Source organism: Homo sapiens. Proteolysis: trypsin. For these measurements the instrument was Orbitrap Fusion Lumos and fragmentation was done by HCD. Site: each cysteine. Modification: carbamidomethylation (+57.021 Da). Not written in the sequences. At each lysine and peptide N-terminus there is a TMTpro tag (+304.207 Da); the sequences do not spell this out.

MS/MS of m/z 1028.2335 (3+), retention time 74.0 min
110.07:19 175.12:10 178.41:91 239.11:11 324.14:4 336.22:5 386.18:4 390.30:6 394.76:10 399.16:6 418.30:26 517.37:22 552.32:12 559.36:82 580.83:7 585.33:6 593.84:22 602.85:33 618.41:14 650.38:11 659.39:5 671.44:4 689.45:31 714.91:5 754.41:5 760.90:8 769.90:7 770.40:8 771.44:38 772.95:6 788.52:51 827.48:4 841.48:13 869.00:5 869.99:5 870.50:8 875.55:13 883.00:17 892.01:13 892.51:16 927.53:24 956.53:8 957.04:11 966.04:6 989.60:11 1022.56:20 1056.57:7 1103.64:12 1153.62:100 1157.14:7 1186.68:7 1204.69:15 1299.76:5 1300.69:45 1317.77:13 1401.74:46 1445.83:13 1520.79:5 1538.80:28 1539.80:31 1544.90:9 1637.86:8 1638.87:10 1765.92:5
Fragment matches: 175.12 = y1 +R; 559.36 = y5; 771.44 = y7 +PD; 870.50 = y8 +V; 927.53 = y9 +G; 1056.57 = y10 +E; 1153.62 = y11 +P; 1300.69 = y12 +F; 1401.74 = y13 +T; 1538.80 = y14 +H; 769.90 = y14²⁺; 1637.86 = y15 +V; 1765.92 = y16 +Q; 418.30 = b1 +L; 517.37 = b2 +V; 618.41 = b3 +T; 689.45 = b4 +A; 788.52 = b5 +V; 875.55 = b6 +S; 989.60 = b7 +N; 1103.64 = b8 +N; 1204.69 = b9 +T; 1317.77 = b10 +I; 1445.83 = b11 +Q; 1544.90 = b12 +V; 841.48 = b13²⁺ +H; 892.01 = b14²⁺ +T; 754.41 = y7-NH3; 1520.79 = y14-H2O; 760.90 = y14-H2O²⁺; 671.44 = b4-H2O; 1186.68 = b9-H2O; 1299.76 = b10-H2O; 883.00 = b14-H2O²⁺; 956.53 = b15-H2O²⁺; 390.30 = a1; 1022.56 = parent-NH3³⁺; 239.11 = int HT; 386.18 = int HTF; 110.07 = imm H; 770.40 = y14²⁺ M+1; 892.51 = b14²⁺ M+1; 957.04 = b15-H2O²⁺ M+1; 1539.80 = y14 M+1; 1638.87 = y15 M+1
Potential peptides:
  LVTAVSNNTIQVHTFPEGVPDGILTR: 99%
Mods: only the fixed ones; Molecular formula: C131[13C]7H225N35[15N]2O42; Error: +0.1 ppm; Matched intensity: 77%; Bonds covered: 21 of 25; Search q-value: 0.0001; From protein: WD repeat and HMG-box DNA-binding protein 1 (WDHD1, O75717); Protein positions: 67-92; Taxon: Homo sapiens